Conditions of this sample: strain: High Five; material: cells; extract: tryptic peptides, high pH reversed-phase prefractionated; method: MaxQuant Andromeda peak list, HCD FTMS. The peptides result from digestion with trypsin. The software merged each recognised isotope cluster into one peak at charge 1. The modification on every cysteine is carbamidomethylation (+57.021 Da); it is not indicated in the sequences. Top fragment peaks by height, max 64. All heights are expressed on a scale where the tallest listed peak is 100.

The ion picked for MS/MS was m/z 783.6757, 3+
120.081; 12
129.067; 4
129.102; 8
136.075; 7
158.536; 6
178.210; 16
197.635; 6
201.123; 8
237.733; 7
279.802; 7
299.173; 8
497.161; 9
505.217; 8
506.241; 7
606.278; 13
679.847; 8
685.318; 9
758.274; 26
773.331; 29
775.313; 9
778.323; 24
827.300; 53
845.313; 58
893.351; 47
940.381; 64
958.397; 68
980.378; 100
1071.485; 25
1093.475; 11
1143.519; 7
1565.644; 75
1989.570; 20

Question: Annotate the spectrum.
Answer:
y4	505.217
y5 +T	606.278
y7 +GD	778.323
y8 +N[Deamidated]	893.351
y9 +S	980.378
y10 +L	1093.475
b4	497.161
b6 +FN	758.274
b7 +S	845.313
b8 +L	958.397
b9 +L	1071.485
b12++ +ANL	685.318
y1-H2O	129.102
b7-H2O	827.300
b8-H2O	940.381
internal SL	201.123
internal LAN	299.173
immonium F	120.081

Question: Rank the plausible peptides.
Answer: HEDDFNSLLANLSN[Deamidated]GDTNDEK
Chance of being right: 0.99